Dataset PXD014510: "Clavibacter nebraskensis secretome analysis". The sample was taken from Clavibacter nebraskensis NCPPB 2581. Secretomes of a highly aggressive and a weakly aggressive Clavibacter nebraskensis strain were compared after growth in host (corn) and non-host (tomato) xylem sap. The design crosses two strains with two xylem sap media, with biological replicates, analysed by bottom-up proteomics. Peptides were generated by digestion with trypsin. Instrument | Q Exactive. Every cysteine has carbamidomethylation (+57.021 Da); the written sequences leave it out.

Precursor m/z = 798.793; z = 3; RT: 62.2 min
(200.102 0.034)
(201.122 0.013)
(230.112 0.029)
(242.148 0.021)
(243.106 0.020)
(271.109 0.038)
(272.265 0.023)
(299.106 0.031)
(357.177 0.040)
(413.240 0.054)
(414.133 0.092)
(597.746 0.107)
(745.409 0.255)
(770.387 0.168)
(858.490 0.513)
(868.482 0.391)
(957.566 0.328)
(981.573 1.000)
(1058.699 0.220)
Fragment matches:
745.409 → y7
858.490 → y8 +I
957.566 → y9 +V
868.482 → b8
981.573 → b9 +I
200.102 → int AQ
242.148 → int QL
357.177 → int LQD
413.240 → int DIAI
Possible peptides:
1. KAQLQDIAILTGGQVIAEEVGLK | 60%
Neutral mass: 2393.357 Da